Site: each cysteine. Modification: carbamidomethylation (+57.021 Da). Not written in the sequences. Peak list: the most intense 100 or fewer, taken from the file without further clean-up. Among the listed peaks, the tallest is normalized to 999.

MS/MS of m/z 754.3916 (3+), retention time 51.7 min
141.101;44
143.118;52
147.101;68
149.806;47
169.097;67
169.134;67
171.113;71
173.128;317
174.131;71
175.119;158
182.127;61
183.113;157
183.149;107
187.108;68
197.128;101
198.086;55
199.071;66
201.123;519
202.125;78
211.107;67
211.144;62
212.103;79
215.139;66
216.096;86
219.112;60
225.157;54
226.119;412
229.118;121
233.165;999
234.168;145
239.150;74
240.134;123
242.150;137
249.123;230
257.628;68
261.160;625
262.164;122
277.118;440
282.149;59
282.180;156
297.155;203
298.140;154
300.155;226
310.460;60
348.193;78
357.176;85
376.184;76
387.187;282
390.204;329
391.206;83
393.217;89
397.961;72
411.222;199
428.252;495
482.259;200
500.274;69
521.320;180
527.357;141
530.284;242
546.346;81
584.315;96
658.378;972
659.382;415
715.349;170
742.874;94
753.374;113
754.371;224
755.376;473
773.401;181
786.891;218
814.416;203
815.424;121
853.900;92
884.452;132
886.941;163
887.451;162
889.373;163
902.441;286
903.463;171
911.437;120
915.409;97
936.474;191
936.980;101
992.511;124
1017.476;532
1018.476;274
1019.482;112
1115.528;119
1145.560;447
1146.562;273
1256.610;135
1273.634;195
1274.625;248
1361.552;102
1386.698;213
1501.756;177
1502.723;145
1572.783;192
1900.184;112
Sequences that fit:
1. IFEVSLADLQKDEDHAFRK (0.99)
Modified residues: none
Molecular formula: C101H157N27O32
Error: +1.8 ppm
Bond coverage: 13 of 18
Protein match: Small ribosomal subunit protein eS1 (RPS1, A0A175WDK0)
Location: 65-83
Protein's organism: Madurella mycetomatis
Residues the ladder does not order: I1-F2, S5-L6, A16-K19
Explained peaks: 169.097 int VS-H2O, 173.128 int SL-CO, 174.131 int SL-CO isotope, 183.113 int SL-H2O, 187.108 int VS, 201.123 int SL, 202.125 int SL isotope, 211.107 int EV-H2O, 219.112 int AF, 229.118 int EV, 233.165 a(2), 234.168 a(2) isotope, 242.150 int LQ, 249.123 int FE-CO, 261.160 b(2), 262.164 b(2) isotope, 277.118 int FE, 300.155 int LAD, 357.176 int DLQ, 376.184 int FEV, 387.187 int SLAD, 390.204 b(3), 391.206 b(3) isotope, 521.320 y(4), 658.378 y(5), 659.382 y(5) isotope, 742.874 y(12)-NH3++, 773.401 y(6), 786.891 y(13)++, 884.452 y(7)-H2O, 886.941 y(15)++, 902.441 y(7), 936.474 y(16)++, 936.980 y(16)++ isotope, 992.511 y(17)-NH3++, 1017.476 y(8), 1018.476 y(8) isotope, 1019.482 y(8) 2nd isotope, 1145.560 y(9), 1146.562 y(9) isotope, 1256.610 y(10)-NH3, 1273.634 y(10), 1386.698 y(11), 1501.756 y(12), 1572.783 y(13)

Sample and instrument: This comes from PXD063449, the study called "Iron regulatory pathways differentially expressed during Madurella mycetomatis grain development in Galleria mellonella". Species of origin: Madurella mycetomatis. Mycelia grown 7 days in iron-deplete medium, ground in liquid nitrogen, SDS lysis, FASP tryptic digest; 250 ng peptides on Dionex RSLCnano with Q Exactive, 2 h 13 min gradient, Top15 DDA; Proteome Discoverer search. Protease: trypsin. Measured on Q Exactive (HCD).